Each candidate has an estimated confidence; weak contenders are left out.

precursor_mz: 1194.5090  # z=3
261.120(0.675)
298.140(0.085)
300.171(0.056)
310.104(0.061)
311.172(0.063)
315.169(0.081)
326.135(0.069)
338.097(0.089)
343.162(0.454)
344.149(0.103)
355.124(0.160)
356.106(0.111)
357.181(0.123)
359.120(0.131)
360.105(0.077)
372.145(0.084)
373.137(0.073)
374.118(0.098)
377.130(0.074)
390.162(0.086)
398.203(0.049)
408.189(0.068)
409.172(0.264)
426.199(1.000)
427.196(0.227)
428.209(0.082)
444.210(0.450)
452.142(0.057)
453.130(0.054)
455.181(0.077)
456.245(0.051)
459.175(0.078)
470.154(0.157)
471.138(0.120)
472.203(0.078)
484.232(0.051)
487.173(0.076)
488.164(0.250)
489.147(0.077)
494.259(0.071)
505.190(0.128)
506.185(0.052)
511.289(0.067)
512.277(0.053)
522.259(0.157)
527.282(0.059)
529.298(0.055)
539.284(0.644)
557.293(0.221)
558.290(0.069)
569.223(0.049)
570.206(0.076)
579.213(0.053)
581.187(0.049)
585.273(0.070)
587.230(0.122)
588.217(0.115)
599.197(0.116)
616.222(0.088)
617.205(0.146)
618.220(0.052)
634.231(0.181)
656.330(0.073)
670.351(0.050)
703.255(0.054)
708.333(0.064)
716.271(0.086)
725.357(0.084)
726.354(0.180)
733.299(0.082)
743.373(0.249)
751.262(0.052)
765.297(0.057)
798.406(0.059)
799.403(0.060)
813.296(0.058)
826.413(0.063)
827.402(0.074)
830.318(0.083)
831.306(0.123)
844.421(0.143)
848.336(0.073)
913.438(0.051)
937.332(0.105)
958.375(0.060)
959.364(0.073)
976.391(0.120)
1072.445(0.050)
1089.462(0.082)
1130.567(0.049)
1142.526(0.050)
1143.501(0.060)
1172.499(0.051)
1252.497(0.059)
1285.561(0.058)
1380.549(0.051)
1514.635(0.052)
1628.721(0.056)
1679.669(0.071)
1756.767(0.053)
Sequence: DNLTLWTSDM[Oxidation]QGDGEEQNK[GG]EALQDVEDENQ
ID confidence: probable
Molecular formula: C144H221N41O64S; Theoretical neutral mass: 3580.5020 Da; Bond coverage: 14 of 29; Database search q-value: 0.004
Interpreted peaks: 261.120 (y2); 300.171 (internal LW); 315.169 (a3); 326.135 (b3-NH3); 343.162 (b3); 344.149 (internal DVE); 356.106 (internal EDE-H2O); 359.120 (internal DEN); 373.137 (y3-NH3); 374.118 (internal EDE); 390.162 (y3); 426.199 (b4-H2O); 444.210 (b4); 456.245 (internal LQDV); 459.175 (internal DVED); 472.203 (internal QDVE); 487.173 (y4-H2O); 488.164 (y4-NH3); 505.190 (y4); 529.298 (a5); 539.284 (b5-H2O); 557.293 (b5); 616.222 (y5-H2O); 617.205 (y5-NH3); 634.231 (y5); 716.271 (y6-NH3); 725.357 (b6-H2O); 726.354 (b6-NH3); 733.299 (y6); 743.373 (b6); 826.413 (b7-H2O); 827.402 (b7-NH3); 830.318 (y7-H2O); 831.306 (y7-NH3); 844.421 (b7); 848.336 (y7); 913.438 (b8-H2O); 958.375 (y8-H2O); 959.364 (y8-NH3); 976.391 (y8); 1072.445 (y9-NH3); 1089.462 (y9); 1628.721 (y13-NH3); 1679.669 (b15); 1756.767 (y14-NH3)

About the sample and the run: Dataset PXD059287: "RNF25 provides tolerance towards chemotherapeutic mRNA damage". Sample source (organism): Homo sapiens. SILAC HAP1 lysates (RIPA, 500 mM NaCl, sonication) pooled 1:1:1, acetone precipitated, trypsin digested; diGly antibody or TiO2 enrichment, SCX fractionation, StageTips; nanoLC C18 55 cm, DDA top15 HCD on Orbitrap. The protease used was trypsin. Run on Q Exactive Plus, fragmented with HCD.